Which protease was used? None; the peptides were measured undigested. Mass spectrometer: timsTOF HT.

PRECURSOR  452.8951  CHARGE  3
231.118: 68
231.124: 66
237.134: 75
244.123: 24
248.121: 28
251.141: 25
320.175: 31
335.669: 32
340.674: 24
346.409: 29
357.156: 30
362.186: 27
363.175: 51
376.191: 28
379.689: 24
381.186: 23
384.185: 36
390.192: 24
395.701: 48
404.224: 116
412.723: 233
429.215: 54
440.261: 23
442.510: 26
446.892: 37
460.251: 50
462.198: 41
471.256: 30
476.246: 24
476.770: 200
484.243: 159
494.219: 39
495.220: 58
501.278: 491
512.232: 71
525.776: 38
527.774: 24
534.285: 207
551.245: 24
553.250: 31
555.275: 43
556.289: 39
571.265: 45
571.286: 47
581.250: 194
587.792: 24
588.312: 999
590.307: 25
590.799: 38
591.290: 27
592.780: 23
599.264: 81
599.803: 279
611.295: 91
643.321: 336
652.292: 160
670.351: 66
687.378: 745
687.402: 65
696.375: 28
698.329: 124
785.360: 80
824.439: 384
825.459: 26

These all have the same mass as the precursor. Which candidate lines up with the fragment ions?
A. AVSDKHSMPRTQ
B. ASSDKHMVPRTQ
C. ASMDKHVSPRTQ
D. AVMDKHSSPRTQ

Candidate C. A count of matched b and y ions gives 7 for A, 8 for B, 13 for C and 7 for D.

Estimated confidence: secure, 99%
Matched peaks: internal HV = 237.13 | y2 = 248.12 | y4++ = 251.14 | internal DKH = 381.19 | y3 = 404.22 | y7++ = 412.72 | y11+++ = 429.22 | internal VSPR = 440.26 | precursor-H2O+++ = 446.89 | y8++ = 476.77 | y4-NH3 = 484.24 | y4 = 501.28 | internal MDKH = 512.23 | y9-NH3++ = 525.78 | y9++ = 534.29 | b10++ = 555.28 | y5-NH3 = 571.29 | y5 = 588.31 | y10-H2O++ = 590.80 | y10-NH3++ = 591.29 | y10++ = 599.80 | y11++ = 643.32 | b6-H2O = 652.29 | y6-NH3 = 670.35 | y6 = 687.38 | y7 = 824.44